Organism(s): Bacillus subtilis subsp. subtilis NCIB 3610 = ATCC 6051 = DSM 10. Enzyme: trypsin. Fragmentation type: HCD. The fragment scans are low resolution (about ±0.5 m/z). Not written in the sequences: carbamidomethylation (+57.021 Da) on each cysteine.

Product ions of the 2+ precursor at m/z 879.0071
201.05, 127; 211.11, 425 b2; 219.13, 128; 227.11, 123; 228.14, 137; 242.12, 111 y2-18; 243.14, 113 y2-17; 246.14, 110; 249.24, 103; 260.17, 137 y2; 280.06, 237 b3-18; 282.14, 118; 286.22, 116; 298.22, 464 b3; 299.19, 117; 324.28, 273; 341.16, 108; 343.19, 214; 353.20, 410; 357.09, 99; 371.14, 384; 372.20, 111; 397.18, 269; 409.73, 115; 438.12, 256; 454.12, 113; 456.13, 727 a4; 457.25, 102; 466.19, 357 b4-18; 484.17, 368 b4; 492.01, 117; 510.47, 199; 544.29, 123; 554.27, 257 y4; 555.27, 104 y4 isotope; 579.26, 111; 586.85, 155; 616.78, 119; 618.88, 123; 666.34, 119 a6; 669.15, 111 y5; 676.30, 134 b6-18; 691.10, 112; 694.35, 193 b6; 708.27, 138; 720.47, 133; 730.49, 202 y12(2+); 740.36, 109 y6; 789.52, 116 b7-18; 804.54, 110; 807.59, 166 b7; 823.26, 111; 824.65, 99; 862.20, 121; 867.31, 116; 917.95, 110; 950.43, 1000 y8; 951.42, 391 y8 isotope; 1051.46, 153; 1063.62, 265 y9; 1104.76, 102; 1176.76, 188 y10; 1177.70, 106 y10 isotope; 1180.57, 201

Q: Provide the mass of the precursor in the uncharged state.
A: Using (m/z − 1.00728) × 2, the mass is 1756.000 Da.

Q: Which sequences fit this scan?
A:
#1 LPSWPLLPIADFFLK - 0.99

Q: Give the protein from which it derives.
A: Uncharacterized protein YqkD (yqkD, P54567), residues 204 to 218.

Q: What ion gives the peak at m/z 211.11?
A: m/z 211.11 is identified as b2, representing the first 2 residues (LP), charge 1+.

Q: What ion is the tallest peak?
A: m/z 950.43 = y8; the last 8 residues (PIADFFLK), charge 1+.

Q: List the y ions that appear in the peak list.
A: y2, y4, y5, y6, y8, y9, y10 and y12.